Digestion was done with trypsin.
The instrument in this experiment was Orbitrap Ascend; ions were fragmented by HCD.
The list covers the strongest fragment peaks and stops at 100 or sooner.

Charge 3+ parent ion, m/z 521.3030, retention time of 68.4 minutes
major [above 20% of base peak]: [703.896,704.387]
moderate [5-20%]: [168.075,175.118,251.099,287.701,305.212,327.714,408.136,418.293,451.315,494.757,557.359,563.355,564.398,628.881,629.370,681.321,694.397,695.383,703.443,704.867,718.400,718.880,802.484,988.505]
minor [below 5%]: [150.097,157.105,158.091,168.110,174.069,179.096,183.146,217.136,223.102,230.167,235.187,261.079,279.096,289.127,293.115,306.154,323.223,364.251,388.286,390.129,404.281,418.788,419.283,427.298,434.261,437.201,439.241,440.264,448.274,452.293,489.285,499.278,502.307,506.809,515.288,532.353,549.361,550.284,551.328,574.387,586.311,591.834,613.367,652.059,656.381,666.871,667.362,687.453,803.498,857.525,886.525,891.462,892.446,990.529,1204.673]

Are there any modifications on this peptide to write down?
Yes. Mods: a TMTpro tag on the N-terminus.

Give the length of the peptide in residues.
It contains 10 residues.

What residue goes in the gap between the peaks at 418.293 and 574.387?
Here the gap is 156.094, a match for arginine (R) with its residue mass of 156.101.

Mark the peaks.
175.118 y1 +R
306.154 y2 +M
437.201 y3 +M
550.284 y4 +I
681.321 y5 +M
891.462 y7 +PI
988.505 y8 +P
494.757 y8(2+)
418.293 b1 +(tmtpro)-L
574.387 b2 +R
287.701 b2(2+)
506.809 b6(2+)
563.355 b7(2+) +I
628.881 b8(2+) +M
694.397 b9(2+) +M
157.105 y1-18
158.091 y1-17
289.127 y2-17
557.359 b2-17
327.714 b3-17(2+)
305.212 whole tag

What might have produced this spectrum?
(tmtpro)-LRPPIMIMMR (99%)